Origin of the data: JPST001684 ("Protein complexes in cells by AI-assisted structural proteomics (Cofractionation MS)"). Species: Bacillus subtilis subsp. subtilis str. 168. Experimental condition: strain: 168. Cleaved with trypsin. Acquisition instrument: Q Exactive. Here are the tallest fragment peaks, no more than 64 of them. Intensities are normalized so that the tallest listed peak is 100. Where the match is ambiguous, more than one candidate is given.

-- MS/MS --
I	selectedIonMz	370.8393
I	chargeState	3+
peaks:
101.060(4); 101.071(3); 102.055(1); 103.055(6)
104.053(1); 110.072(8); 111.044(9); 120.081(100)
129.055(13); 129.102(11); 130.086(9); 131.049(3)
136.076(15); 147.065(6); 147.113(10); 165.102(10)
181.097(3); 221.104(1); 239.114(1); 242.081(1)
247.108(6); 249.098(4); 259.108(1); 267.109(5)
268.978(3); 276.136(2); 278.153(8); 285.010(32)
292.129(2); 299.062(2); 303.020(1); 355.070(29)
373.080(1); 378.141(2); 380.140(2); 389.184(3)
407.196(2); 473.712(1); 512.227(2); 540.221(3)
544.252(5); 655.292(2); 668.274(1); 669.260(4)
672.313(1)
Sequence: FQYQHEMK
Confidence: confident
PTMs: none
Molecular formula: C50H71N13O14S
Precursor mass error: -0.3 ppm
Share of listed intensity explained: 58%
Backbone bonds with an ion: 6 of 7
Source protein: tRNA uridine 5-carboxymethylaminomethyl modification enzyme MnmG (mnmG, P25812)
Location: 103-110
Neutral mass: 1109.496 Da
Fragment assignments:
ion	m/z
y1+	147.113
y2+	278.153
y3+	407.196
y4+	544.252
y5+	672.313
b2+	276.136
y1-H2O+	129.102
y1-NH3+	130.086
y3-H2O+	389.184
y5-NH3+	655.292
y7-NH3++	473.712
b2-NH3+	259.108
int HE-CO	239.114
int HE-H2O	249.098
int HE	267.109
int QY	292.129
imm Q	101.071
imm E	102.055
imm M	104.053
imm H	110.072
imm F	120.081
imm Y	136.076